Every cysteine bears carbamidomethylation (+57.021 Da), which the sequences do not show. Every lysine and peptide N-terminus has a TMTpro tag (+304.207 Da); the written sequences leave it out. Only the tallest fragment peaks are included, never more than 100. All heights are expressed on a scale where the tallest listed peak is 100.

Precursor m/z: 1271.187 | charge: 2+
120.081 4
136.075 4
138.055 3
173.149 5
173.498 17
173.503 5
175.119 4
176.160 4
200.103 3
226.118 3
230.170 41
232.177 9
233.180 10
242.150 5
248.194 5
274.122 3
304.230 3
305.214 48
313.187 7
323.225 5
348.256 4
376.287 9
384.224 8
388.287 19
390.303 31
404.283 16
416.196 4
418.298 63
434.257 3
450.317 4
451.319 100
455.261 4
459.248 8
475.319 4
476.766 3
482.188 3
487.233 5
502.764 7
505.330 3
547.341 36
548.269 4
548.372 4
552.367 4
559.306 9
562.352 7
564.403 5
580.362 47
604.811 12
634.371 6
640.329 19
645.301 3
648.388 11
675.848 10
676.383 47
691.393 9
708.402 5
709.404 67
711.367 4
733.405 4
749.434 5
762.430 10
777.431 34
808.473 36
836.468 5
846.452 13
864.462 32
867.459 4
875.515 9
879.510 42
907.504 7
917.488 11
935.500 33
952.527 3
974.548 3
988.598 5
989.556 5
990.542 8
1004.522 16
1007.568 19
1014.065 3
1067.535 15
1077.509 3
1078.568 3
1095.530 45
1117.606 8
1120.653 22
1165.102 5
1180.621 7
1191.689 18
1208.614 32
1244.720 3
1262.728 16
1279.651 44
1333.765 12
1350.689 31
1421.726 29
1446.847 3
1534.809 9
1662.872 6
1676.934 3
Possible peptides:
#1 LEETSACLAAALQAVEEK: 0.99
Modifications: only the fixed ones | Molecular formula: C97[13C]14H187N23[15N]4O37S | Explained intensity: 73% | Cleavages seen: 17 of 17 | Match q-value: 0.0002 | Taxon: Rattus norvegicus | Neutral mass: 2540.359 Da
Fragment matches:
y1 +K 451.319
y2 +E 580.362
y3 +E 709.404
y4 +V 808.473
y5 +A 879.510
y6 +Q 1007.568
y7 +L 1120.653
y8 +A 1191.689
y9 +A 1262.728
y10 +A 1333.765
y11 +L 1446.847
b1 +L 418.298
b2 +E 547.341
b3 +E 676.383
b4 +T 777.431
b5 +S 864.462
b6 +A 935.500
b7 +C 1095.530
b8 +L 1208.614
b9 +A 1279.651
b10 +A 1350.689
b11 +A 1421.726
b12 +L 1534.809
b13 +Q 1662.872
y2-H2O 562.352
y3-H2O 691.393
y6-H2O 989.556
y6-NH3 990.542
y9-H2O 1244.720
b5-H2O 846.452
b6-H2O 917.488
a1 390.303
a3 648.388
a4 749.434
a5 836.468
a6 907.504
a7 1067.535
a8 1180.621
int(QA) 200.103
int(LQ) 242.150
int(CL) 274.122
int(ALQ) 313.187
int(AALQ) 384.224
int(ACLA) 416.196
whole tag 305.214

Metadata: Taxonomy: Rattus norvegicus. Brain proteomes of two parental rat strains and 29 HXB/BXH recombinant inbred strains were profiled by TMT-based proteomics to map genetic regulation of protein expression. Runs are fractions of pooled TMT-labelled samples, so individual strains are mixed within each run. Conditions of this sample: material: whole brain. Digestion enzyme: trypsin. Spectra from Orbitrap Fusion, fragmentation method HCD.